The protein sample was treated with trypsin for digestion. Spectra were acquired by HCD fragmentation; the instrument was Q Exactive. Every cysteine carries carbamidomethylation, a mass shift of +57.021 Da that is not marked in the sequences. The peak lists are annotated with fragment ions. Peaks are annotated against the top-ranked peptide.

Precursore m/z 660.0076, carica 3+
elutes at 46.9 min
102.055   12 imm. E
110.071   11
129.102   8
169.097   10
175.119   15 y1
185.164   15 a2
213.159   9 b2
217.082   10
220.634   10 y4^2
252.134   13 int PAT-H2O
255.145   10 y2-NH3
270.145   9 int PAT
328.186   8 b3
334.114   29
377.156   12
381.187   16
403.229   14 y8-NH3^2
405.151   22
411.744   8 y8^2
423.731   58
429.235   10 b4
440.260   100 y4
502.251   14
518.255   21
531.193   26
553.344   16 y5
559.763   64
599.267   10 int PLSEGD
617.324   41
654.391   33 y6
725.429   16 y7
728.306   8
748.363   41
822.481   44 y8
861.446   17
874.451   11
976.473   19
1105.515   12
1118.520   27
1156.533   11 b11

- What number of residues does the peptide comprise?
  It contains 19 residues.

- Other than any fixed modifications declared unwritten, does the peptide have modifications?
  Nope.

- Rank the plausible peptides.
  VLDTPLSEGDEPATLPAPR
Confidence in the match: secure, 99%

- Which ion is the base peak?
  m/z 440.260 is labelled y4, which refers to the last 4 residues (PAPR), charge 1+.

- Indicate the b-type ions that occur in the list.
  b2, b3, b4 and b11.

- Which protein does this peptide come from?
  Isoform 2 of Spectrin beta chain, erythrocytic (SPTB, P11277-2), residues 2155 to 2173.